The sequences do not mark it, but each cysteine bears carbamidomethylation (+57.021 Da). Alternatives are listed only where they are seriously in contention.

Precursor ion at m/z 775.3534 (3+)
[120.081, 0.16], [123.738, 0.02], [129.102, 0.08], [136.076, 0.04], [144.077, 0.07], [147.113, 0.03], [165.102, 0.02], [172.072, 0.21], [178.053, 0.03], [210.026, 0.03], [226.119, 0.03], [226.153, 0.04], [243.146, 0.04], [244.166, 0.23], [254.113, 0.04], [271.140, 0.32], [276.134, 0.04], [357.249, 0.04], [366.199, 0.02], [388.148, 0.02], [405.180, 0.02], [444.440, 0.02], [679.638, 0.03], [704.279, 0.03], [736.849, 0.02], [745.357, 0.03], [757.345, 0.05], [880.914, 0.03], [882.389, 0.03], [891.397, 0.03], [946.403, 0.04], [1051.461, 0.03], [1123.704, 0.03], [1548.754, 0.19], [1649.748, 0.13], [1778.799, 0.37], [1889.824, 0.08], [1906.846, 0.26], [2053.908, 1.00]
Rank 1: NGVFQECCQAEDKGACLLPK - high, 90%
Modifications: only the fixed ones; Molecular formula: C96H154N28O33S3; Calculated monoisotopic mass: 2323.0395 Da; Mass error: -0.5 ppm; Matched intensity: 82%; Cleavages seen: 9 of 19; Protein match: Albumin (ALB, P02769); Protein positions: 185-204; Observed mass: 2323.038 Da; Residues the ladder does not order: N1-G2, C8-L17
Assigned peaks: imm. F 120.081; y1-H2O+ 129.102; a2+ 144.077; y1+ 147.113; b2+ 172.072; y2-H2O+ 226.153; a3+ 243.146; y2+ 244.166; b3-NH3+ 254.113; b3+ 271.140; int FQ 276.134; y3+ 357.249; int FQE 405.180; y13-NH3++ 736.849; y13++ 745.357; y14+ 1649.748; y15+ 1778.799; y16-NH3+ 1889.824; y16+ 1906.846; y17+ 2053.908

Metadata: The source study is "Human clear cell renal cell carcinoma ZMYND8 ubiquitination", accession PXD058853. The sample was obtained from Homo sapiens. The peptides result from digestion with trypsin. Tandem mass spectra were obtained on LTQ Orbitrap Elite. Fragment m/z values are singly charged equivalents where a charge could be assigned, and as recorded otherwise.